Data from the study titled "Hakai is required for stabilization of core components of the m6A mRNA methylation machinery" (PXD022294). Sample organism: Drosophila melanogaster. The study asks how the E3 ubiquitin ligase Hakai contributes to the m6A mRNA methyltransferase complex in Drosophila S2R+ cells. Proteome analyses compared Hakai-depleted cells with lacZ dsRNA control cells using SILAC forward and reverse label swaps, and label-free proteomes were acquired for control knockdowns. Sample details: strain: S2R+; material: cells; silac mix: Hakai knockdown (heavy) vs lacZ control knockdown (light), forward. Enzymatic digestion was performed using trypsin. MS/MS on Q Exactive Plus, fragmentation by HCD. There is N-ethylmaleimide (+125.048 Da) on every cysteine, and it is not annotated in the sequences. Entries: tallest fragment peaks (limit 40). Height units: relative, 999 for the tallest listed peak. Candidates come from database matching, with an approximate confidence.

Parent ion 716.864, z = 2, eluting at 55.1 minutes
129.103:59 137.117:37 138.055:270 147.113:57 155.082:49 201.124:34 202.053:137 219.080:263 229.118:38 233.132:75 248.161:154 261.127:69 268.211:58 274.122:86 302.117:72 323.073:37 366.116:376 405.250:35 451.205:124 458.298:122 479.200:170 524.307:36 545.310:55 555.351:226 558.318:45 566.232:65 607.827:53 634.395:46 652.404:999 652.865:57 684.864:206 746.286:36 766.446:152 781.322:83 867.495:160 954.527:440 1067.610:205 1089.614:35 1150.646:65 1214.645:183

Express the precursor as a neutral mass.
The calculation (m/z − 1.00728) × 2 returns 1431.713 Da.

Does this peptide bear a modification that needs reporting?
Yes, record oxidation on M2 and oxidation on M3.

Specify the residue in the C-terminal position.
K (lysine).

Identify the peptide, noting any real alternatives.
AM(+15.99)M(+15.99)LSTNPPPITK (firm, 99%)

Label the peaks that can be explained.
129.103 → y1-H2O
147.113 → y1
155.082 → b2-CH4SO
201.124 → LS internal
219.080 → b2
233.132 → M(+15.99)L-CO internal
248.161 → y2
261.127 → M(+15.99)L internal
302.117 → b3-CH4SO
366.116 → b3
405.250 → PPPI internal
451.205 → a4
458.298 → y4
479.200 → b4
555.351 → y5
566.232 → b5
607.827 → y11²⁺
634.395 → y6-H2O
652.404 → y6
684.864 → prec-CH4SO²⁺
766.446 → y7
781.322 → b7
867.495 → y8
954.527 → y9
1067.610 → y10
1150.646 → y11-CH4SO
1214.645 → y11

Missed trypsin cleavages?
No missed sites.

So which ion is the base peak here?
m/z 652.404 represents y6, namely the last 6 residues (PPPITK), charge 1+.